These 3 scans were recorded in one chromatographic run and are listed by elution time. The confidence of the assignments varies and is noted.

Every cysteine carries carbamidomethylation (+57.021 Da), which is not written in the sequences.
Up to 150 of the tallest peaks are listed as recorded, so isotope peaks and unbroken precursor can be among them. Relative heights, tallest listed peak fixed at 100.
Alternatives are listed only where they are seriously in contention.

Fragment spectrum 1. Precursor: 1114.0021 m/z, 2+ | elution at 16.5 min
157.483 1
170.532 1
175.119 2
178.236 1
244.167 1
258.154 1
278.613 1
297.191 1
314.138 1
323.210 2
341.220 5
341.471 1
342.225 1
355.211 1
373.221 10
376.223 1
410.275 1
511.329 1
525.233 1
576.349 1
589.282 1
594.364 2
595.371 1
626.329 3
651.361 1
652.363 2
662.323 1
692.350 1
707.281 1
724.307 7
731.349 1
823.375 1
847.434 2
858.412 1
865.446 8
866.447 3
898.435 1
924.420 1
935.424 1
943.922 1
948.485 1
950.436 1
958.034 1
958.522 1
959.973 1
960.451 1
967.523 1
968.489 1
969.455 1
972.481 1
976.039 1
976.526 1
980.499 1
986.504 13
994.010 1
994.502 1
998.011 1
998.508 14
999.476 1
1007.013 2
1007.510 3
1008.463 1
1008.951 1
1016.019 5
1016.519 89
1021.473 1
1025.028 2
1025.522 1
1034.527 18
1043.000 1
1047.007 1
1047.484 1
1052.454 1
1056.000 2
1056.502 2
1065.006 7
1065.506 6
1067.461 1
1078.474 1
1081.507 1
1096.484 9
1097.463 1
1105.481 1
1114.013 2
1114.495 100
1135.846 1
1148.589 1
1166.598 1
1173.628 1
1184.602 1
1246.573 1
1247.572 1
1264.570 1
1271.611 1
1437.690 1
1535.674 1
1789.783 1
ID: IPAKTT(ph)PS(ph)PKT(ph)PPGSGEPPK
Confidence: 40%
Alternative assignments: IPAKT(ph)TPS(ph)PKT(ph)PPGSGEPPK (30%)
Localization is not certain.
Interpreted peaks for the first candidate:
y(2) 244.17
y(3)-H2O 323.21
y(3) 341.22
y(3) isotope 342.23
b(4) 410.28
b(5) 511.33
b(6)-H3PO4 594.36
b(6)-H3PO4 isotope 595.37
b(6) 692.35
y(9)-H2O 847.43
b(8)-H3PO4 858.41
y(9) 865.45
y(9) isotope 866.45
y(17)-H3PO4++ 924.42
y(10)-H3PO4 948.49
y(19)-H3PO4++ 1008.46
precursor-H3PO4++ 1065.01
precursor-H3PO4++ isotope 1065.51
precursor-NH3++ 1105.48
y(12)-H3PO4 1173.63
b(11)-H3PO4 1264.57
y(12) 1271.61
y(14)-H3PO4 1437.69
y(14) 1535.67

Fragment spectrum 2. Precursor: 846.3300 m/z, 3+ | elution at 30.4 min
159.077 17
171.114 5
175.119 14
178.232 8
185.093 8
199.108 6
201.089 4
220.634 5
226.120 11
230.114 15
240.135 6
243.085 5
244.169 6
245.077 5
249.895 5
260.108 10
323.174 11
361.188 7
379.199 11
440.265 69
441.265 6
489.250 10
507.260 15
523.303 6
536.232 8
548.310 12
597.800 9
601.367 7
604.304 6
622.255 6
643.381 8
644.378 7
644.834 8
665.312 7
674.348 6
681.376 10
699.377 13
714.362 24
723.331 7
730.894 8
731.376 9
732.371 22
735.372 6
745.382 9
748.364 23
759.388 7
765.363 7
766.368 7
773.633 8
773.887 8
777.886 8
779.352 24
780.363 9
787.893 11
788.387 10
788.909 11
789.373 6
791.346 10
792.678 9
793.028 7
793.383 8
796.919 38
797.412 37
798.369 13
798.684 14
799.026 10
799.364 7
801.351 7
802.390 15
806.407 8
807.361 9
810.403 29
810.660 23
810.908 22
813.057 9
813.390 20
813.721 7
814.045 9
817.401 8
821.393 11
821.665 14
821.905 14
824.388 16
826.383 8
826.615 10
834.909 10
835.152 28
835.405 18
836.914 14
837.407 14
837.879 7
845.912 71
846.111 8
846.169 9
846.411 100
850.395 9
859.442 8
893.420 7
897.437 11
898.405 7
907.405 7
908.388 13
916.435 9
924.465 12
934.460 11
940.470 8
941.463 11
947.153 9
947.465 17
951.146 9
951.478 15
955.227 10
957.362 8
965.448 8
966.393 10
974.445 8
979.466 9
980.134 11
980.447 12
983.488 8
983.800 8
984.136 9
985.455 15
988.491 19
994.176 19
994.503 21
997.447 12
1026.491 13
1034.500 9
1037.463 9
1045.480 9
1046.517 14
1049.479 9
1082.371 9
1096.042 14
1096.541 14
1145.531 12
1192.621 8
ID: AGPPPSPGAPS(ph)DDDDDDAGTT(ph)PPAR with an M+1 precursor
Confidence: 70%
Alternative assignments: AGPPPSPGAPS(ph)DDDDDDAGT(ph)TPPAR with an M+1 precursor (10%); AGPPPS(ph)PGAPSDDDDDDAGTT(ph)PPAR with an M+1 precursor (5%)
Localization is not certain.
Protein match: Beta-1 adrenergic receptor (Adrb1, P34971) | Residues: 407-431
Interpreted peaks for the first candidate:
y(1) 175.12
y(4)++ 220.63
b(3) 226.12
b(4) 323.17
y(4) 440.27
y(4) isotope 441.27
b(6)-H2O 489.25
b(6) 507.26
y(5)-H3PO4 523.30
b(7) 604.30
y(7)-H3PO4 681.38
b(9)-H2O 714.36
b(9) 732.37
y(7) 779.35
y(8) 850.40

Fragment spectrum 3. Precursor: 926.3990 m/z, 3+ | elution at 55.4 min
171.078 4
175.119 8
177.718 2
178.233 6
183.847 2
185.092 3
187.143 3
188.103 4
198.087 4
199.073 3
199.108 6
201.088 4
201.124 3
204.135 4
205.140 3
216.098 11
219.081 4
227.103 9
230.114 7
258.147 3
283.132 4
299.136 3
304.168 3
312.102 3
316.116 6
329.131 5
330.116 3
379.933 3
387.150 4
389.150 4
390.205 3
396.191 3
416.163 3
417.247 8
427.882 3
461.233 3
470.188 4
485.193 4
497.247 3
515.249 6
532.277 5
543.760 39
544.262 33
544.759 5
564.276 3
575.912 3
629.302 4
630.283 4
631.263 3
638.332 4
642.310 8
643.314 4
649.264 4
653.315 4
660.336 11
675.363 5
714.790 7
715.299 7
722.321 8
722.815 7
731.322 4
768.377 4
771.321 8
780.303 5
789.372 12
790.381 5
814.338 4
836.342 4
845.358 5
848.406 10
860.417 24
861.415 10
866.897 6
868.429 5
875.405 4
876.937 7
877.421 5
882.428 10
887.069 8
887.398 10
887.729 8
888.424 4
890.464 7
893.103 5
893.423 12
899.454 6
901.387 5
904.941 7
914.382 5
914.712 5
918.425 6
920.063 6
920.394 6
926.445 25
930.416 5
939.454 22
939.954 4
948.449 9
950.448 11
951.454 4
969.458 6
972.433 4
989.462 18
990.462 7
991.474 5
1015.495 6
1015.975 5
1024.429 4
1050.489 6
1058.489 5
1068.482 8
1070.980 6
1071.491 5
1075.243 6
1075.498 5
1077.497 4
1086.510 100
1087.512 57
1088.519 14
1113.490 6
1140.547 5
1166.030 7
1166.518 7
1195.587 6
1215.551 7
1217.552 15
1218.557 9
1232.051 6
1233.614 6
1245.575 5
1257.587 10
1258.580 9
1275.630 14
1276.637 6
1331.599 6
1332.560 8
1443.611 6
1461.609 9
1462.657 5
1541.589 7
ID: QSMSSQS(ph)LDKAAEDMPEAEQDLER with an M+2 precursor
Confidence: 70%
Alternative assignments: QSMSS(ph)QSLDKAAEDMPEAEQDLER with an M+2 precursor (15%); QSMS(ph)SQSLDKAAEDMPEAEQDLER with an M+2 precursor (10%)
Localization is not certain.
Protein match: Amyloid-beta A4 precursor protein-binding family A member 1 (Apba1, B2RUJ5) | Residues: 283-306
Interpreted peaks for the first candidate:
y(1) 175.12
a(2) 188.10
b(2)-H2O 198.09
b(2)-NH3 199.07
PE-CO internal 199.11
AE internal 201.09
b(2) 216.10
SM internal 219.08
PE internal 227.10
y(2) 304.17
AED internal 316.12
b(3)-H2O 329.13
b(3)-NH3 330.12
b(4)-H2O 416.16
y(3) 417.25
y(4)-NH3 515.25
y(4) 532.28
y(9)++ 543.76
y(9)++ isotope 544.26
y(9)++ 2nd isotope 544.76
b(6)-H2O 631.26
b(6) 649.26
y(5) 660.34
y(12)-H2O++ 722.32
y(12)++ 731.32
y(6) 789.37
y(6) isotope 790.38
y(7) 860.42
y(7) isotope 861.42
precursor-NH3+++ 920.06
precursor-NH3+++ isotope 920.39
y(8)-NH3 972.43
y(8) 989.46
y(8) isotope 990.46
y(8) 2nd isotope 991.47
y(9) 1086.51
y(9) isotope 1087.51
y(9) 2nd isotope 1088.52
y(21)-H3PO4++ 1166.03
y(10) 1217.55
y(10) isotope 1218.56
y(11) 1332.56
b(13) 1443.61
y(12) 1461.61
b(14)-NH3 1541.59

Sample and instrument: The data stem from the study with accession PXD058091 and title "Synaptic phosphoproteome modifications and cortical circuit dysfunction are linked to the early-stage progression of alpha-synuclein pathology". The analysed material came from Mus musculus. Experimental condition: strain: C57; material: sensorimotor cortex homogenate; treatment: alpha-synuclein preformed fibrils; time: 3 months post-injection; extract: phosphopeptide enrichment (PolyMAC). enzyme=trypsin. Spectra were acquired by HCD fragmentation; the instrument was Orbitrap Fusion Lumos.